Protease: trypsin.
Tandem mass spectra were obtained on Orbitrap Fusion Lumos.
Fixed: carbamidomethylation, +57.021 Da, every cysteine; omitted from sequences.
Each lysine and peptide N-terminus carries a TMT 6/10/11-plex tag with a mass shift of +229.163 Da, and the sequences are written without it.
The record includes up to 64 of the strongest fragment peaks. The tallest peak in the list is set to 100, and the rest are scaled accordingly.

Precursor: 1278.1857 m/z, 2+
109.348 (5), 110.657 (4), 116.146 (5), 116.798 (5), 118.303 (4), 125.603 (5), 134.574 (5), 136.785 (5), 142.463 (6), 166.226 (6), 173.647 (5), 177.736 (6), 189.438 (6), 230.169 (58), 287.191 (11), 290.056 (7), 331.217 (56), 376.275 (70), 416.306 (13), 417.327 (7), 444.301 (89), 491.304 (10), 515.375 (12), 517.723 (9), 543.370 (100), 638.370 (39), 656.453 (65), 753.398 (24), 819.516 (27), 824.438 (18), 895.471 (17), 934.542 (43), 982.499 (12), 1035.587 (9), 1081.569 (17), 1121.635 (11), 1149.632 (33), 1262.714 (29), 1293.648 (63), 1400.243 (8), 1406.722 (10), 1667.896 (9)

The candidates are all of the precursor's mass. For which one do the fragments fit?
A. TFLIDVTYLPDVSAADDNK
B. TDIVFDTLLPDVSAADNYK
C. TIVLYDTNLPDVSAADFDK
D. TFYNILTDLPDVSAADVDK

C - TIVLYDTNLPDVSAADFDK. Series b and y, matched ions: 2 for A, 2 for B, 19 for C and 3 for D.

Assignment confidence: 0.99
Ions assigned: whole tag (230.17), b1 (331.22), y1 (376.28), a2 (416.31), b2 (444.30), y2 (491.30), a3 (515.38), b3 (543.37), y3 (638.37), b4 (656.45), y4 (753.40), b5 (819.52), y5 (824.44), y6 (895.47), b6 (934.54), y7 (982.50), b7 (1035.59), y8 (1081.57), a8 (1121.64), b8 (1149.63), b9 (1262.71), y10 (1293.65), y11 (1406.72)